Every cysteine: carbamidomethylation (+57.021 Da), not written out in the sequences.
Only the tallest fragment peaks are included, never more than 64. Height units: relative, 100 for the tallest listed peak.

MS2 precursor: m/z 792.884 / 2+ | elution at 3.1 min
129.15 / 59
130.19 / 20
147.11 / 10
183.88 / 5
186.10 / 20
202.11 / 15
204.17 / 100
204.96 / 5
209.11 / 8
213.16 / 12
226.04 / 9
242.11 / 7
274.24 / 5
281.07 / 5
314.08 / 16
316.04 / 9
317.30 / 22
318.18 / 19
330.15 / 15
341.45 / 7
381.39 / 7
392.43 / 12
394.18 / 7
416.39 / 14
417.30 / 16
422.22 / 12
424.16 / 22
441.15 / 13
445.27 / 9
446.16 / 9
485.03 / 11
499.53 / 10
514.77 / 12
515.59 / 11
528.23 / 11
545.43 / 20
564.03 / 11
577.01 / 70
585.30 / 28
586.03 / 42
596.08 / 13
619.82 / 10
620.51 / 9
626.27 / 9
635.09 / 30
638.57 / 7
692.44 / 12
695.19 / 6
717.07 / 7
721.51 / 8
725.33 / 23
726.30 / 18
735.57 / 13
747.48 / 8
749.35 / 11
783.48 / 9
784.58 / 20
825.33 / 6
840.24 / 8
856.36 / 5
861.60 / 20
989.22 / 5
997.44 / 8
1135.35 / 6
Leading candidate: SNKEHENNTDVLGK
Confidence: almost certain
Intensity explained: 34% | Neutral mass: 1583.753 Da | Order not fixed by the main ion series: N7-D10
Identified fragments:
| m/z | ion |
|---|---|
| 129.15 | y1-H2O |
| 147.11 | y1 |
| 186.10 | y2-H2O |
| 202.11 | b2 |
| 204.17 | y2 |
| 317.30 | y3 |
| 330.15 | b3 |
| 416.39 | y4 |
| 441.15 | b4-H2O |
| 564.03 | y10²⁺ |
| 596.08 | b5 |
| 692.44 | y12²⁺ |
| 725.33 | b6 |
| 749.35 | y13²⁺ |

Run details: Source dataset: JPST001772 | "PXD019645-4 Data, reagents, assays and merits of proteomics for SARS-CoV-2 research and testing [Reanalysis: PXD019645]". Protease used: trypsin. The mass spectrometer used for acquisition was Orbitrap Fusion Lumos. Expect fragment mass errors of up to 0.5 m/z.